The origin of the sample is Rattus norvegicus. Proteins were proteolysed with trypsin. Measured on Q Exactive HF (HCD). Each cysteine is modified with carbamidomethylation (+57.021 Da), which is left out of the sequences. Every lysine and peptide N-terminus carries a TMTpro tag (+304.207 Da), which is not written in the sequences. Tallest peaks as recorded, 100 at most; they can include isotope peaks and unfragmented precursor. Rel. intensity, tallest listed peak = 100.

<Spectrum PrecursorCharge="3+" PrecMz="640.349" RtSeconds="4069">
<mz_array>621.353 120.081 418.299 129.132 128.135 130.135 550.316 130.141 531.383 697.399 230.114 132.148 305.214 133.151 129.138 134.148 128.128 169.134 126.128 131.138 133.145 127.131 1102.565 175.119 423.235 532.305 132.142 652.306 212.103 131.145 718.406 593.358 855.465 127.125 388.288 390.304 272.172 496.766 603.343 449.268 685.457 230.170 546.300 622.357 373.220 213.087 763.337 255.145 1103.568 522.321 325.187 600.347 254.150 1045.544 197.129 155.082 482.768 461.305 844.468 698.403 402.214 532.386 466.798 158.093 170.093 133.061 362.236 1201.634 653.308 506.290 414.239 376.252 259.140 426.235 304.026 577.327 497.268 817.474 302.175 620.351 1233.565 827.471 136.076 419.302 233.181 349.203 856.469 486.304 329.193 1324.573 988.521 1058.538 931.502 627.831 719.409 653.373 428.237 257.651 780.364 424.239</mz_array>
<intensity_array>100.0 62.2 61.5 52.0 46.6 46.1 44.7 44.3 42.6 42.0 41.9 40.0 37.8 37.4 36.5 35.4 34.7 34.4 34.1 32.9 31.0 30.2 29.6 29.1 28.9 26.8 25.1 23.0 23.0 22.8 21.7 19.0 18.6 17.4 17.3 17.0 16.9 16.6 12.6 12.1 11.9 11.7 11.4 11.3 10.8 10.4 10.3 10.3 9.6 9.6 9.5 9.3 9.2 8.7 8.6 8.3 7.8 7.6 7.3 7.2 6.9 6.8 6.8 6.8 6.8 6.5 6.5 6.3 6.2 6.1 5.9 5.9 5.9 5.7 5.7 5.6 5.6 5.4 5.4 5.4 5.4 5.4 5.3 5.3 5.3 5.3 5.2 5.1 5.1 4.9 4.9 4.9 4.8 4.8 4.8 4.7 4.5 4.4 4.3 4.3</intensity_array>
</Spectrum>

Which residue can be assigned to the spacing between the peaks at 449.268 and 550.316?
The observed gap, 101.048, agrees with the residue mass of threonine (T), 101.048.

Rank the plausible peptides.
GSTAPVGGGSFPNITPR [99%]

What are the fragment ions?
120.081: imm F, 126.128: reporter, 127.125: reporter, 127.131: reporter, 128.128: reporter, 128.135: reporter, 129.132: reporter, 129.138: reporter, 130.135: reporter, 130.141: reporter, 131.138: reporter, 131.145: reporter, 132.142: reporter, 132.148: reporter, 133.145: reporter, 133.151: reporter, 134.148: reporter, 158.093: y1-NH3, 169.134: PV-CO internal, 175.119: y1, 197.129: PV internal, 212.103: PN internal, 254.150: PVG internal, 255.145: y2-NH3, 272.172: y2, 305.214: whole tag, 325.187: PNI internal, 349.203: y6++, 362.236: b1, 373.220: y3, 426.235: PNIT internal, 449.268: b2, 486.304: y4, 522.321: a3, 532.305: b3-H2O, 550.316: b3, 593.358: a4, 600.347: y5, 603.343: b4-H2O, 621.353: b4, 622.357: b4 M+1, 697.399: y6, 698.403: y6 M+1, 718.406: b5, 719.409: b5 M+1, 817.474: b6, 844.468: y7, 1045.544: y10, 1102.565: y11, 1103.568: y11 M+1, 1201.634: y12

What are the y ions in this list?
y1, y2, y3, y4, y5, y6, y7, y10, y11 and y12.